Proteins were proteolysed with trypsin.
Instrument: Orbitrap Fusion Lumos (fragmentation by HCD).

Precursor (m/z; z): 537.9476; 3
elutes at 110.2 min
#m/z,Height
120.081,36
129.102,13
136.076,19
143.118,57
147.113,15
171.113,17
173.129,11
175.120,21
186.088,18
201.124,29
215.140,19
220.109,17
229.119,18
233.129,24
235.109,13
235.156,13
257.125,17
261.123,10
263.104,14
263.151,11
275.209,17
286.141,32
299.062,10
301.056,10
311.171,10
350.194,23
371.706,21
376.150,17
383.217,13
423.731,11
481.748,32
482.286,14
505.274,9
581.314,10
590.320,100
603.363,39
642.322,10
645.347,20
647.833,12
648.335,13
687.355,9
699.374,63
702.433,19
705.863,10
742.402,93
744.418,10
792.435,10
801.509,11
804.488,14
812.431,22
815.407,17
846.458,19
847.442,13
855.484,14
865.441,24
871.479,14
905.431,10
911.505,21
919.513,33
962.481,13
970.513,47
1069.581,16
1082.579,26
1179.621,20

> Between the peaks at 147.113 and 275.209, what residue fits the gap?
The gap equals 128.096 and corresponds to lysine (K), which has a residue mass of 128.095.

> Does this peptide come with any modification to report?
Modifications to report: none.

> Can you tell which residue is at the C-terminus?
Lysine (K).

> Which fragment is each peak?
120.081  immonium F
129.102  y1-H2O
136.076  immonium Y
143.118  a2
147.113  y1
171.113  b2
275.209  y2
376.150  internal-DPY
581.314  y10-H2O 2+
590.320  y10 2+
647.833  y11 2+
648.335  y11 2+ 13C
804.488  y7
919.513  y8
1082.579  y9
1179.621  y10

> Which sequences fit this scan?
GLFDPYDTTIVDKK
Certainty: almost certain
Alternatives: -

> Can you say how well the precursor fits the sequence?
m/z (calc) = 537.9470; error = +1.1 ppm.

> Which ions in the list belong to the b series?
b2.